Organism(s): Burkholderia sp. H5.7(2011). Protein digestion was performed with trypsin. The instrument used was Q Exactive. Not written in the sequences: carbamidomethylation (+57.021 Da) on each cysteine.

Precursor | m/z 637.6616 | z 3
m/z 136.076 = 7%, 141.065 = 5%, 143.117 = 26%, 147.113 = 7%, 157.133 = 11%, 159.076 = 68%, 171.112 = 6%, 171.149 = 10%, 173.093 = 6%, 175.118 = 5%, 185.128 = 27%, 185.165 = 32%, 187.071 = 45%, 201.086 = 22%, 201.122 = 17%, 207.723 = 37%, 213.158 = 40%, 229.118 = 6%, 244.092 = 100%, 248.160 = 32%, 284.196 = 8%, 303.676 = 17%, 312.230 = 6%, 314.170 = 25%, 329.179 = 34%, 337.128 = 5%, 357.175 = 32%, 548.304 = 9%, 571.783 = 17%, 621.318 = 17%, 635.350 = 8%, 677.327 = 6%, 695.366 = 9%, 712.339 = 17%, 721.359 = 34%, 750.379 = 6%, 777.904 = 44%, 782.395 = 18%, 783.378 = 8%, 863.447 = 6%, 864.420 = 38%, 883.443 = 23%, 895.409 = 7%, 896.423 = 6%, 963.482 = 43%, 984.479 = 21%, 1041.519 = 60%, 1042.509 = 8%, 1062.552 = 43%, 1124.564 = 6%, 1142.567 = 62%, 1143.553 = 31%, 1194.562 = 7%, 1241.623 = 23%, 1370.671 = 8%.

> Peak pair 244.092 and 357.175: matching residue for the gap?
The match is leucine or isoleucine (L/I): gap 113.083, residue mass 113.084.

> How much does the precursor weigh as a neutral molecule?
1909.963 Da, from (m/z − 1.00728) × 3.

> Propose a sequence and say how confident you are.
DAGILAEVTGTTSFGKDTK
Assignment confidence: 0.99
Also possible: n/a

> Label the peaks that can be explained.
143.117 int. GI-28 | 147.113 y1 | 157.133 int. LA-28 | 159.076 a2 | 171.112 int. GI | 173.093 y3-18^2 | 185.128 int. LA | 187.071 b2 | 201.086 int. AE | 201.122 int. VT | 229.118 int. EV | 244.092 b3 | 248.160 y2 | 284.196 int. GIL | 314.170 int. LAE | 329.179 a4 | 357.175 b4 | 548.304 y5 | 571.783 y11^2 | 621.318 y12^2 | 677.327 y13-17^2 | 695.366 y6 | 721.359 y14^2 | 777.904 y15^2 | 782.395 y7 | 883.443 y8 | 1041.519 y10 | 1124.564 y11-18 | 1142.567 y11 | 1241.623 y12 | 1370.671 y13